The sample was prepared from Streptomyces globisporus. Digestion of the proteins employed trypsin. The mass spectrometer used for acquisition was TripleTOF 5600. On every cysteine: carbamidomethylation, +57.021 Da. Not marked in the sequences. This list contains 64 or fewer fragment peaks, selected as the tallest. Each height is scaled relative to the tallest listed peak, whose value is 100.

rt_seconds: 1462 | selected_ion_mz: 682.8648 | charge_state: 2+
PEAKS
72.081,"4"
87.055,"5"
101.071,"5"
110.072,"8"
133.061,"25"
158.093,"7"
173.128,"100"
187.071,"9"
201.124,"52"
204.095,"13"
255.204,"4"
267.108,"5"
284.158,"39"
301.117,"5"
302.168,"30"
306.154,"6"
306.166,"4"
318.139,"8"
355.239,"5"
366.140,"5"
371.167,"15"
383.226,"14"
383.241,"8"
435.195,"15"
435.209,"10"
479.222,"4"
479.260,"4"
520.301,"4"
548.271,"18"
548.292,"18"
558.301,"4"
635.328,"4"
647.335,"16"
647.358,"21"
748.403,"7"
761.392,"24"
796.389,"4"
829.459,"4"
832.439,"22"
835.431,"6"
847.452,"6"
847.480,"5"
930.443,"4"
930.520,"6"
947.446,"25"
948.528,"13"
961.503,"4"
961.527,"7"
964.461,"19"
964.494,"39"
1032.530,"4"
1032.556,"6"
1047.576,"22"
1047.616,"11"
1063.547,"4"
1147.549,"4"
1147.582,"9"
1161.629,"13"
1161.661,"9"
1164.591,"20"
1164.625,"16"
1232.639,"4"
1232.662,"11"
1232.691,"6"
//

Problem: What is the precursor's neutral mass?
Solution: By the relation M = (m/z − 1.00728) × 2, M is 1363.715 Da.

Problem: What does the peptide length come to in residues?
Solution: 13 residues.

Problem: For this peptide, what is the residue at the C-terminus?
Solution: Residue: asparagine (N).

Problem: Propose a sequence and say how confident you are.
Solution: {"TVTVPAHELVNAN": "almost certain, 99%"}

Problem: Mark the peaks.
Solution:
173.128  a2+
201.124  b2+
284.158  b3-H2O+
964.494  y9+
302.168  b3+
133.061  y1+
947.446  y9-NH3+
1047.576  b10+
1164.591  y11+
435.195  int PAHE
383.226  b4-H2O+
948.528  b9+
204.095  y2+
1161.629  b11+
1232.662  b12+
187.071  y2-NH3+
1147.582  y11-NH3+
110.072  imm H
318.139  y3+
835.431  b8+
306.154  int PAH
930.520  b9-H2O+
87.055  imm N
301.117  y3-NH3+
267.108  int HE
72.081  imm V
1063.547  y10+
796.389  y7+
479.260  int HELV

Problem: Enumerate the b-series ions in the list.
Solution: b2, b3, b8, b9, b10, b11 and b12.

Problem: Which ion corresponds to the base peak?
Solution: That peak, m/z 173.128, is a2+: the first 2 residues (TV), charge 1+, minus CO.